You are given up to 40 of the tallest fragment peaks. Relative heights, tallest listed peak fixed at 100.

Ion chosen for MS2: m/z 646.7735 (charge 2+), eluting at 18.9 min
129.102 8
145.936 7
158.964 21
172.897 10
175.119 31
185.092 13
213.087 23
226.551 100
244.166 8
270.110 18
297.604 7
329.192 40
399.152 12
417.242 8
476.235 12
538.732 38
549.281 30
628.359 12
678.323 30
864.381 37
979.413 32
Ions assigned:
175.119 → y1+
329.192 → y3+
549.281 → y5+
678.323 → y6+
864.381 → y8+
979.413 → y9+
538.732 → y10++
185.092 → SP internal
213.087 → PD internal
270.110 → PDG internal
399.152 → PDGE internal
Suggested sequence: ESPDGEEGYPGR
Estimated probability: 0.99
Modified residues: none | Precursor error: +0.6 ppm | Matched intensity: 61% | Backbone bonds with an ion: 7 of 11 | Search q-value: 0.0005 | Precursor neutral mass: 1291.532 Da | Order not shown by the fragments: E1-S2, G5-E6, G8-Y9, P10-G11

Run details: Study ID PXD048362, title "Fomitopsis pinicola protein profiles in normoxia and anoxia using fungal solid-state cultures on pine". This sample is of Fomitopsis pinicola origin. The proteins underwent trypsin digestion. These spectra were measured on Orbitrap Exploris 480.